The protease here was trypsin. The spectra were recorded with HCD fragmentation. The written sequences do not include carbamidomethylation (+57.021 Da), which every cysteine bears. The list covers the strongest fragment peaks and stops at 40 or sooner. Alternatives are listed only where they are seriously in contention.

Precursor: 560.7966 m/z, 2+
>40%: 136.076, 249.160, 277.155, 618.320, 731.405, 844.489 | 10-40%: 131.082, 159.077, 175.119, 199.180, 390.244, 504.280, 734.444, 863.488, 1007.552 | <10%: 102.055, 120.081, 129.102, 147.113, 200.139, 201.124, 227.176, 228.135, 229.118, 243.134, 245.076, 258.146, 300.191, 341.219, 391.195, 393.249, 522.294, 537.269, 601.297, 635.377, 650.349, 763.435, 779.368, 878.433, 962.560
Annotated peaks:
* 147.113 = y1 +K
* 537.269 = y4 +FNE
* 650.349 = y5 +L
* 763.435 = y6 +L
* 245.076 = b2 +ED
* 731.405 = b6
* 129.102 = y1-H2O
* 258.146 = y2-H2O
* 102.055 = a1
* 120.081 = immonium F
ID: EDILLFNEK (firm)
Molecular formula: C51H81N11O17
Error: -2.3 ppm
Intensity explained: 17%
Cleavages seen: 6 of 8
Measured neutral mass: 1119.579 Da
Stretches of unproven order: E1-D2, N7-E8